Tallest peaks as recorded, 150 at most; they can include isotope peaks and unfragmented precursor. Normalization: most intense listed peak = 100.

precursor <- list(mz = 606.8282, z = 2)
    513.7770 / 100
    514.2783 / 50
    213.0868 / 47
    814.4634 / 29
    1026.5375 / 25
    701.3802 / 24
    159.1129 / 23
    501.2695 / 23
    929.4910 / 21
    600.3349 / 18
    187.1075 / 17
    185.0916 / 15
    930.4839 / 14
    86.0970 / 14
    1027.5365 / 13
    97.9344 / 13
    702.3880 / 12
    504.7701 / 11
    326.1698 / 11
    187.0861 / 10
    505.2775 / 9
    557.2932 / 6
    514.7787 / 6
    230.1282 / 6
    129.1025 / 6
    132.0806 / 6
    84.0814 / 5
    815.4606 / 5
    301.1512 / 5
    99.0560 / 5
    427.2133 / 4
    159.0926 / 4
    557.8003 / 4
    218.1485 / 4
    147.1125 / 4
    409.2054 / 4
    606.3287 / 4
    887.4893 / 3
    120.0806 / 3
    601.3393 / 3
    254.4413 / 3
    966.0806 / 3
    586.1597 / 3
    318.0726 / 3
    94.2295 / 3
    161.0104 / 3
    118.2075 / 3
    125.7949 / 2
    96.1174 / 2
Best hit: VSPDLTVTVN(-nh3)GK
ID confidence: favoured
Annotated peaks: {"84.0814": "immonium K-NH3", "86.0970": "immonium L/I", "129.1025": "y1-H2O", "147.1125": "y1", "159.1129": "a2", "185.0916": "int. SP", "187.1075": "b2", "213.0868": "int. PD", "301.1512": "y3", "326.1698": "int. PDL", "501.2695": "y5", "504.7701": "y10-H2O^2", "513.7770": "y10^2", "514.2783": "y10^2 iso1", "514.7787": "y10^2 iso2", "557.2932": "y11^2", "557.8003": "y11^2 iso1", "600.3349": "y6", "601.3393": "y6 iso1", "701.3802": "y7", "702.3880": "y7 iso1", "814.4634": "y8", "815.4606": "y8 iso1", "929.4910": "y9", "1026.5375": "y10", "1027.5365": "y10 iso1"}

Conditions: Sample organism: Nematostella vectensis. The peptides come from proteins digested with trypsin. Instrument: Q Exactive, HCD.